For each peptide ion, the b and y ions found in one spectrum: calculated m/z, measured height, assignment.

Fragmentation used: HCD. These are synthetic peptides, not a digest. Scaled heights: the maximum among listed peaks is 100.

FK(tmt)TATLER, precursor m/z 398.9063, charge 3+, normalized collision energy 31
175.119, 38 <y1>
253.170, 3 <b2++>
259.650, 2 <y4++>
303.694, 4 <b3++>
304.162, 13 <y2>
417.246, 27 <y3>
505.334, 76 <b2>
518.293, 100 <y4>
524.322, 24 <y7++>
589.330, 39 <y5>
606.381, 14 <b3>
677.418, 2 <b4>
690.378, 29 <y6>

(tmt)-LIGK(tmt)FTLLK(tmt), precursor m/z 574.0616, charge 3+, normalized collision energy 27
343.254, 70 <b1>
376.276, 56 <y1>
435.812, 30 <b4++>
456.338, 26 <b2>
489.360, 59 <y2>
509.347, 81 <b5++>
559.871, 93 <b6++>
602.444, 33 <y3>
616.413, 78 <b7++>
632.923, 93 <y7++>
672.955, 70 <b8++>
689.465, 100 <y8++>
703.492, 26 <y4>
850.560, 22 <y5>

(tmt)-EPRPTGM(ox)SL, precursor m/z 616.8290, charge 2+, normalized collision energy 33
132.102, 4 <y1>
219.134, 16 <y2>
359.213, 100 <b1>
366.169, 2 <y3>
405.737, 4 <b5++>
423.191, 1 <y4>
434.248, 3 <b6++>
456.266, 1 <b2>
507.766, 8 <b7++>
551.282, 11 <b8++>
612.367, 9 <b3>
621.291, 9 <y6>
810.467, 31 <b5>
874.445, 28 <y8>
1014.524, 7 <b7>

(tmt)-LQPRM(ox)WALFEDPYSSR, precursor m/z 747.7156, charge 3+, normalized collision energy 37
175.119, 8 <y1>
262.151, 2 <y2>
343.254, 7 <b1>
349.183, 2 <y3>
362.737, 6 <b4++>
471.313, 12 <b2>
564.813, 2 <b7++>
609.299, 100 <y5>
621.355, 2 <b8++>
694.889, 1 <b9++>
724.326, 4 <y6>
759.410, 1 <b10++>
816.924, 10 <b11++>
853.369, 3 <y7>
1000.437, 5 <y8>
1113.521, 4 <y9>
1184.558, 2 <y10>
1370.638, 1 <y11>

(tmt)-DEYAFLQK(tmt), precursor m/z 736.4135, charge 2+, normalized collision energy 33
345.197, 56 <b1>
376.276, 100 <y1>
474.240, 50 <b2>
504.334, 50 <y2>
617.418, 42 <y3>
637.303, 43 <b3>
708.340, 56 <b4>
764.487, 34 <y4>
835.524, 42 <y5>
855.409, 54 <b5>
968.493, 45 <b6>
998.587, 52 <y6>
1096.551, 33 <b7>
1127.630, 29 <y7>